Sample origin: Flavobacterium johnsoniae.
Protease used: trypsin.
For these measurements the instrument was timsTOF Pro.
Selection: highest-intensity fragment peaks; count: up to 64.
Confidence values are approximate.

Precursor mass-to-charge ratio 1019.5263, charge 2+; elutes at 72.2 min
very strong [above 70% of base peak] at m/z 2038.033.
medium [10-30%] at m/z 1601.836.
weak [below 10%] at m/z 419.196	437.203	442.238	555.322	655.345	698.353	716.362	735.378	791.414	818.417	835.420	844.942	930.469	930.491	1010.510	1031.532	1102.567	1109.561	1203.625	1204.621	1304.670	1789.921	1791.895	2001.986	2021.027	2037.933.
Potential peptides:
  TFTSPTVTTATPFMIHTGK, probability 0.99
Mods: none
Calculated monoisotopic mass: 2037.0241 Da
Precursor error: +6.8 ppm
Cleavages seen: 10 of 18
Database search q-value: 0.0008
Protein's organism: Flavobacterium johnsoniae
Residues whose order the peaks leave open: T1-F2, P5-V7, P12-M14, H16-K19
Ions assigned:
ion	m/z
p	2038.033
y15	1601.836
y12	1304.670
y8	930.491
b7-H2O	716.362
y9	1031.532
y17	1789.921
y4	442.238
y16(2+)	844.942
p-H2O(2+)	1010.510
y5	555.322
y10	1102.567
b4-H2O	419.196
b4	437.203
b8	835.420
y11	1203.625